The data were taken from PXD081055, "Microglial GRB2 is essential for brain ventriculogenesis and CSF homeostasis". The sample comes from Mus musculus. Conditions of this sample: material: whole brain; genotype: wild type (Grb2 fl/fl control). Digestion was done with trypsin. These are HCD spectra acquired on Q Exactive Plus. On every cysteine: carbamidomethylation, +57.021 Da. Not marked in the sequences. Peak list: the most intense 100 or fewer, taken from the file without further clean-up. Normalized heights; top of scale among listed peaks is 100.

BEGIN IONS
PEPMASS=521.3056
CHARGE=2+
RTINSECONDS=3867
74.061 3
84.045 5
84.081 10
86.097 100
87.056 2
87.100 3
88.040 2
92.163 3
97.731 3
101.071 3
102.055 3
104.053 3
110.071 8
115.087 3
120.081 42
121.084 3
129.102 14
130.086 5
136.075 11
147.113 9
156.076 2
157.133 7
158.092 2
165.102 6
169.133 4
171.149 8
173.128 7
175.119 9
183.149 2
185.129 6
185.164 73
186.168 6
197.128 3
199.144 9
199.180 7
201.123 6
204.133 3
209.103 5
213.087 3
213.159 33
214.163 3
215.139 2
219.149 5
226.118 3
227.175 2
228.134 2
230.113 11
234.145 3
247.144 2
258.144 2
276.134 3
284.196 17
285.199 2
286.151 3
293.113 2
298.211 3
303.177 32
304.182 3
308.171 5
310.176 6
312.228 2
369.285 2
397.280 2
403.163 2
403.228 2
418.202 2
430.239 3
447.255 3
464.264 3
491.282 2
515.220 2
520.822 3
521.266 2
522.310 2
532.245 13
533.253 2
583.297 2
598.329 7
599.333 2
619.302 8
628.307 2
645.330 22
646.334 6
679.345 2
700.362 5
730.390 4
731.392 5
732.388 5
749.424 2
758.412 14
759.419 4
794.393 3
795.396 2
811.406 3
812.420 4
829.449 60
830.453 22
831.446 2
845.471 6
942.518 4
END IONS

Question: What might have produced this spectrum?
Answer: VIALINDQR
ID confidence: near certain

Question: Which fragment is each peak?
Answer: 86.097: imm L/I, 185.164: a2, 829.449: y7, 213.159: b2, 303.177: y2, 645.330: y5, 830.453: y7 isotope, 284.196: b3, 758.412: y6, 532.245: y4, 175.119: y1, 157.133: internal-IA-CO, 199.180: internal-LI-CO, 186.168: a2 isotope, 185.129: internal-IA, 646.334: y5 isotope, 84.045: imm Q-NH3, 759.419: y6 isotope, 812.420: y7-NH3, 101.071: imm Q, 87.100: imm L/I isotope, 286.151: y2-NH3, 298.211: internal-IAL, 214.163: b2 isotope, 304.182: y2 isotope, 227.175: internal-LI, 533.253: y4 isotope, 515.220: y4-NH3, 628.307: y5-NH3, 285.199: b3 isotope, 87.056: imm N, 158.092: y1-NH3, 228.134: internal-IN, 397.280: b4, 88.040: imm D, 418.202: y3, 369.285: a4

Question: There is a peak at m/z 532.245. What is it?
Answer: You are looking at y4 at m/z 532.245, which corresponds to the last 4 residues (NDQR), charge 1+.